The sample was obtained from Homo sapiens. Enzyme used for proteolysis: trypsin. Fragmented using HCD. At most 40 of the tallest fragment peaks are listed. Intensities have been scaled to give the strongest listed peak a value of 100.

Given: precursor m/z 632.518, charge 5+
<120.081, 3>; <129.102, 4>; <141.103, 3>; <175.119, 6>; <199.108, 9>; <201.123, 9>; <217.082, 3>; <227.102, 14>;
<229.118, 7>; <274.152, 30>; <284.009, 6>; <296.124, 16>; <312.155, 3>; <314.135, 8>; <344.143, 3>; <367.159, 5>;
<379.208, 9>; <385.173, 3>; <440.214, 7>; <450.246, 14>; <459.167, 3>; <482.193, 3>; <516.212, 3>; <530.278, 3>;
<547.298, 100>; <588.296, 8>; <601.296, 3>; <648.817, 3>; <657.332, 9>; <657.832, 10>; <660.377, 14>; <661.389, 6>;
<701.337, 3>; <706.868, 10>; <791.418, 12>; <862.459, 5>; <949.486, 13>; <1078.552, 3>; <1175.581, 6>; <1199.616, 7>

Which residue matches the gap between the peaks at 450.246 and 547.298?
The distance between the peaks is 97.052, which fits the residue mass of proline (P), 97.053.

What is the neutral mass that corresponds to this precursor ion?
The calculation (m/z − 1.00728) × 5 returns 3157.554 Da.

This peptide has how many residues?
Residues: 28.

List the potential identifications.
LSEEELKQLENVLDDLDPESAMLPAGFR (almost certain)

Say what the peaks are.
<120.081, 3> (immonium F); <129.102, 4> (?); <141.103, 3> (?); <175.119, 6> (y1); <199.108, 9> (int. PE-CO); <201.123, 9> (b2); <217.082, 3> (int. SE); <227.102, 14> (int. PE);
<229.118, 7> (int. LD); <274.152, 30> (y5^2); <284.009, 6> (?); <296.124, 16> (int. PES-H2O); <312.155, 3> (b3-H2O); <314.135, 8> (int. PES); <344.143, 3> (int. LDD); <367.159, 5> (?);
<379.208, 9> (y3); <385.173, 3> (int. PESA); <440.214, 7> (?); <450.246, 14> (y4); <459.167, 3> (?); <482.193, 3> (?); <516.212, 3> (int. PESAM); <530.278, 3> (?);
<547.298, 100> (y5); <588.296, 8> (y11^2); <601.296, 3> (?); <648.817, 3> (b11-NH3^2); <657.332, 9> (b11^2); <657.832, 10> (b11^2 isotope); <660.377, 14> (y6); <661.389, 6> (?);
<701.337, 3> (b6); <706.868, 10> (b12^2); <791.418, 12> (y7); <862.459, 5> (y8); <949.486, 13> (y9); <1078.552, 3> (?); <1175.581, 6> (y11); <1199.616, 7> (b10)

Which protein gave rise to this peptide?
Tropomodulin-2 (TMOD2, Q9NZR1), residues 24 to 51.